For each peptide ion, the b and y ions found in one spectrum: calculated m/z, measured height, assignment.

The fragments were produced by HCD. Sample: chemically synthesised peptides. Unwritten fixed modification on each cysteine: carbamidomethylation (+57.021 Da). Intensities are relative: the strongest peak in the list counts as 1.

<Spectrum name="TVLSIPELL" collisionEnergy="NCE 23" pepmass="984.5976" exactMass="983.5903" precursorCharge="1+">
<mz>245.1860 314.2074 401.2395 471.2813 514.3235 584.3654 671.3974 740.4189 784.4815 853.5029</mz>
<int>0.010 0.030 0.060 1.000 0.100 0.040 0.030 0.030 0.030 0.050</int>
<assignment>"y2" "b3" "b4" "y4" "b5" "y5" "y6" "b7" "y7" "b8"</assignment>
</Spectrum>

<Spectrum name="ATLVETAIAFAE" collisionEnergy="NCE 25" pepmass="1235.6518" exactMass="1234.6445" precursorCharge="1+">
<mz>514.2871 615.3348 686.3719 722.3719 799.4560 870.4931 1017.5615 1088.5986</mz>
<int>0.140 0.130 0.740 0.080 0.750 1.000 0.600 0.380</int>
<assignment>"b5" "b6" "b7" "y7" "b8" "b9" "b10" "b11"</assignment>
</Spectrum>

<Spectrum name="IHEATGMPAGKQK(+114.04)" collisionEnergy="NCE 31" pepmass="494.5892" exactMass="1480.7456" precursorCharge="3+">
<mz>226.1186 251.1503 261.1557 370.6734 371.7140 380.1928 389.2143 419.1998 437.2342 451.2299 517.3093 552.2776 574.3307 609.2991 611.3058 645.3679 740.3396 742.4206</mz>
<int>0.020 0.100 0.040 0.010 1.000 0.090 0.060 0.010 0.010 0.040 0.060 0.020 0.320 0.540 0.050 0.350 0.340 0.490</int>
<assignment>"b4(2+)" "b2" "y1" "b7(2+)" "y6(2+)" "b3" "y2" "b8(2+)" "y7(2+)" "b4" "y3" "b5" "y4" "b6" "b12(2+)" "y5" "b7" "y6"</assignment>
</Spectrum>

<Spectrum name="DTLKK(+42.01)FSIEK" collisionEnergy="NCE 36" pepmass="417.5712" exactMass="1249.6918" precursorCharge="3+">
<mz>147.1128 217.0819 276.1554 389.2395 458.2609 461.2738 476.2715 517.8159 623.3399 628.3665 775.4349 793.4454 921.5404</mz>
<int>1.000 0.290 0.680 0.300 0.090 0.310 0.680 0.040 0.380 0.250 0.150 0.500 0.140</int>
<assignment>"y1" "b2" "y2" "y3" "b4" "y7(2+)" "y4" "y8(2+)" "y5" "b5" "b6" "y6" "y7"</assignment>
</Spectrum>

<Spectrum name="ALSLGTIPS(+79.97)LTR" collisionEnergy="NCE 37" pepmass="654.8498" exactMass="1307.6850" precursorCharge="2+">
<mz>175.1190 185.1284 272.1605 276.1666 556.2491 653.3018 924.4550</mz>
<int>0.680 1.000 0.850 0.120 0.130 0.210 0.260</int>
<assignment>"y1" "b2" "b3" "y2" "y4" "y5" "y8"</assignment>
</Spectrum>

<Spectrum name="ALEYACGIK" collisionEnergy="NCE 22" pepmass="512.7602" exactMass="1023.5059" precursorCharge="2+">
<mz>147.1128 185.1284 260.1969 314.1711 317.2183 420.6996 477.2490 548.2861 711.3494 840.3920 878.4077 953.4761</mz>
<int>0.130 1.000 0.010 0.250 0.090 0.130 0.320 0.230 0.490 0.970 0.040 0.020</int>
<assignment>"y1" "b2" "y2" "b3" "y3" "y7(2+)" "y4" "y5" "y6" "y7" "b8" "y8"</assignment>
</Spectrum>

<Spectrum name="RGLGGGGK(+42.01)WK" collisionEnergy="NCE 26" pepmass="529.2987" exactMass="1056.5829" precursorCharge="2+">
<mz>147.1128 333.1921 363.2063 456.2459 555.2997 560.3191 725.4053 731.3835 901.4890 911.4846</mz>
<int>0.460 0.410 0.090 0.150 0.040 0.030 1.000 0.030 0.110 0.820</int>
<assignment>"y1" "y2" "b8(2+)" "b9(2+)" "b7" "y4" "b8" "y7" "y9" "b9"</assignment>
</Spectrum>

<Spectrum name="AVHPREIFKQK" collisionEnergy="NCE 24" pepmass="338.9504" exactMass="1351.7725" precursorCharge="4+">
<mz>147.1128 171.1128 275.1714 308.1717 345.6877 349.2100 394.8962 402.2298 403.2664 427.9191 475.7640 523.3113 550.3348 591.8408</mz>
<int>0.040 0.050 0.020 0.040 0.020 0.200 1.000 0.040 0.020 0.170 0.010 0.580 0.010 0.030</int>
<assignment>"y1" "b2" "y2" "b3" "b6(2+)" "y8(3+)" "y9(3+)" "b7(2+)" "y3" "y10(3+)" "b8(2+)" "y8(2+)" "y4" "y9(2+)"</assignment>
</Spectrum>

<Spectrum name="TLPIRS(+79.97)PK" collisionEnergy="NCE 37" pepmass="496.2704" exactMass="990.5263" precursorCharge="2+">
<mz>147.1128 215.1390 244.1656 340.6782 389.2046 411.1639 445.7466 567.2650 777.4019</mz>
<int>0.340 0.350 0.910 0.040 0.990 0.070 0.080 0.200 1.000</int>
<assignment>"y1" "b2" "y2" "y5(2+)" "y6(2+)" "y3" "y7(2+)" "y4" "y6"</assignment>
</Spectrum>

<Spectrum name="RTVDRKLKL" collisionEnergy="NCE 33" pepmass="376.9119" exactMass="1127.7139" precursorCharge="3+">
<mz>132.1019 258.1561 260.1969 314.6799 357.2245 378.7274 435.2694 472.2514 499.3169 657.4770 772.5040</mz>
<int>0.660 0.260 0.170 0.260 0.230 0.640 0.320 1.000 0.940 0.110 0.100</int>
<assignment>"y1" "b2" "y2" "b5(2+)" "b3" "b6(2+)" "b7(2+)" "b4" "b8(2+)" "y5" "y6"</assignment>
</Spectrum>

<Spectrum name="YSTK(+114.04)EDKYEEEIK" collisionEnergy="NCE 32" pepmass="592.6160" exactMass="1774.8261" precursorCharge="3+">
<mz>147.1128 251.1026 260.1969 389.2395 518.2820 527.2586 647.3246 712.8488 763.3727 806.8887 810.3880 838.3577 938.4829 1053.5099 1182.5525</mz>
<int>0.330 0.120 0.370 0.070 0.130 0.070 0.210 0.240 0.560 1.000 0.300 0.050 0.100 0.140 0.180</int>
<assignment>"y1" "b2" "y2" "y3" "y4" "y8(2+)" "y5" "y10(2+)" "y11(2+)" "y12(2+)" "y6" "b6" "y7" "y8" "y9"</assignment>
</Spectrum>

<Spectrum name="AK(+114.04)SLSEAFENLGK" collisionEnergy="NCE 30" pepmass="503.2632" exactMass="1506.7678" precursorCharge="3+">
<mz>147.1128 204.1343 301.1689 314.1823 317.2183 354.1898 365.6901 389.7083 401.2143 431.2613 514.2984 560.3038 601.3304 707.3723 730.3730 778.4094 801.4101 907.4520 948.4785 994.4840</mz>
<int>0.080 0.300 0.020 0.110 0.170 0.240 0.030 0.030 0.130 0.340 0.160 0.830 0.160 1.000 0.450 0.520 0.270 0.080 0.030 0.050</int>
<assignment>"y1" "y2" "b5(2+)" "b2" "y3" "y6(2+)" "b6(2+)" "y7(2+)" "b3" "y4" "b4" "y5" "b5" "y6" "b6" "y7" "b7" "y8" "b8" "y9"</assignment>
</Spectrum>

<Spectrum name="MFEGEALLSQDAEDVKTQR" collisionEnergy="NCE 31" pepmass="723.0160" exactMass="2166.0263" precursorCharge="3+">
<mz>175.1190 279.1162 303.1775 316.1979 404.2252 408.1588 465.1802 473.7513 531.2647 532.3202 594.2228 595.2940 631.3886 638.8101 665.2599 695.3521 746.4155 751.8941 787.4127 851.9340 875.4581 880.4447 891.4280 944.9660 946.4952 1018.5002 1061.5222 1189.5808 1276.6128 1389.6969 1502.7809 1573.8180</mz>
<int>0.160 0.680 0.130 0.030 0.330 0.160 0.070 0.080 0.080 0.320 0.050 0.240 0.410 1.000 0.060 0.910 0.290 0.450 0.470 0.120 0.280 0.580 0.050 0.470 0.470 0.170 0.580 0.270 0.930 0.410 0.070 0.030</int>
<assignment>"y1" "b2" "y2" "y5(2+)" "y3" "b3" "b4" "y8(2+)" "y9(2+)" "y4" "b5" "y10(2+)" "y5" "y11(2+)" "b6" "y12(2+)" "y6" "y13(2+)" "y14(2+)" "y15(2+)" "y7" "y16(2+)" "b8" "y17(2+)" "y8" "y18(2+)" "y9" "y10" "y11" "y12" "y13" "y14"</assignment>
</Spectrum>